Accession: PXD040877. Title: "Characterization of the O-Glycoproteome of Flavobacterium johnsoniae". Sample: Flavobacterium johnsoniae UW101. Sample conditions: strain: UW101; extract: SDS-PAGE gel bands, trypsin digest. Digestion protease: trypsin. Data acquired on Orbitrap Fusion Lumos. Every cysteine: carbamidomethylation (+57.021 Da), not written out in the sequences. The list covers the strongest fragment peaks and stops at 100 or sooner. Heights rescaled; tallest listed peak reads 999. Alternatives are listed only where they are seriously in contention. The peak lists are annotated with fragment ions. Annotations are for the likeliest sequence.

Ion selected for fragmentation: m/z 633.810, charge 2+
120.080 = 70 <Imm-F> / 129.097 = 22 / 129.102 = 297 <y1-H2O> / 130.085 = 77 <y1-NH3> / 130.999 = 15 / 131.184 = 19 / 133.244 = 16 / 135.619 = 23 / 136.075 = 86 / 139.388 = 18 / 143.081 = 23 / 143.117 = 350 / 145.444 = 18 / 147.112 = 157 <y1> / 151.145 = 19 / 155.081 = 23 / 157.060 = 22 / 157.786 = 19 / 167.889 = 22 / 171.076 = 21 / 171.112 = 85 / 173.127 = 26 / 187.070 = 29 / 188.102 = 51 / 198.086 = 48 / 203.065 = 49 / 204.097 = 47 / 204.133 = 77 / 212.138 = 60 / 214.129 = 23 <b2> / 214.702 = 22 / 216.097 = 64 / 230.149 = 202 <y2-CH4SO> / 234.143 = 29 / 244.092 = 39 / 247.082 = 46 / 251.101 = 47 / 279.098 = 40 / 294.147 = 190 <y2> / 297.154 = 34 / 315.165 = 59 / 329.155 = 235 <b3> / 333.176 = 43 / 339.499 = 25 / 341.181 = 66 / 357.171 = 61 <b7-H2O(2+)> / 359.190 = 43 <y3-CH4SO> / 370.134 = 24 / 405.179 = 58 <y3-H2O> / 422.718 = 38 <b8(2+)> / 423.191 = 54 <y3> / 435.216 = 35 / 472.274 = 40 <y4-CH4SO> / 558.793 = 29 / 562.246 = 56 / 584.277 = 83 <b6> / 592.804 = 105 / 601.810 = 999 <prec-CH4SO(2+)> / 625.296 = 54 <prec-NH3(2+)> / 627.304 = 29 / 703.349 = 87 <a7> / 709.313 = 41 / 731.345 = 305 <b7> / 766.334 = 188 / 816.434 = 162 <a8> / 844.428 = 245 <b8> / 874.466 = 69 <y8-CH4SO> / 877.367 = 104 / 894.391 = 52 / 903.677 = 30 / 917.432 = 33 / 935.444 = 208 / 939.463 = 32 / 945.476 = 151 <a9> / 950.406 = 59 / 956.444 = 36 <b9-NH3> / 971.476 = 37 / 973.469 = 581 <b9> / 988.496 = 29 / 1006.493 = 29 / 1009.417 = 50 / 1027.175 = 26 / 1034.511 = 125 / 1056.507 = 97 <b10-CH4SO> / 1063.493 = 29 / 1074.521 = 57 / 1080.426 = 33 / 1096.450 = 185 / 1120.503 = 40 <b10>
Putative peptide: RGDGPTFLEM[Oxidation]K
Confidence: secure
Modifications: oxidation on M10
Elemental formula: C54H87N15O18S
Theoretical neutral mass: 1265.6074 Da
Explained intensity: 57%
Bond coverage: 7 of 10
Protein's organism: Flavobacterium johnsoniae
Observed mass: 1265.605 Da
Stretches of unproven order: R1-G2, G4-T6